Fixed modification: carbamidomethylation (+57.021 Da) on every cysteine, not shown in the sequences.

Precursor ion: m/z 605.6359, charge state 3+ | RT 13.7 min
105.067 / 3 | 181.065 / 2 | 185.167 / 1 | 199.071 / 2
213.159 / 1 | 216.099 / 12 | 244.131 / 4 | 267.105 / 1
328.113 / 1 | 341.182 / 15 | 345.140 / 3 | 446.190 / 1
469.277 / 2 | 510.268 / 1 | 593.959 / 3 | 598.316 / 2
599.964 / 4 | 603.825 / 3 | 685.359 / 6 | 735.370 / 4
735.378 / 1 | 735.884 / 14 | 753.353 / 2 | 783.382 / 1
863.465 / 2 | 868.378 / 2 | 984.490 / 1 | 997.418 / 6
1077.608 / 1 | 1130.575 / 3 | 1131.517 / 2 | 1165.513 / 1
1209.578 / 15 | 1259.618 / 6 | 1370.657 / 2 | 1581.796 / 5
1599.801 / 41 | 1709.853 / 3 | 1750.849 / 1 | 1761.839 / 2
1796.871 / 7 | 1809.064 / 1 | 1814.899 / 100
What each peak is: 244.131: y2 +PQ; 341.182: y3 +P; 469.277: y4 +K; 598.316: y5 +E; 735.378: y6 +H; 863.465: y7 +K; 1077.608: y9 +TL; 603.825: y10^2 +E; 685.359: y11^2 +Y; 735.884: y12^2 +T; 1599.801: y13 +E; 216.099: b2 +SQ; 345.140: b3 +E; 446.190: b4 +T; 1581.796: y13-H2O; 1709.853: y14-H2O; 199.071: b2-NH3; 328.113: b3-NH3; 599.964: precursor-NH3^3; 1814.899: precursor
Sequence: SQETYETLKHEKPPQ
Confidence: very high
Explained intensity: 76%
Cleavages seen: 11 of 14
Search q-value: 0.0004
Order not shown by the fragments: S1-Q2, T7-L8, P14-Q15

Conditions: Digestion of the proteins employed trypsin. MS/MS acquired on TripleTOF 5600.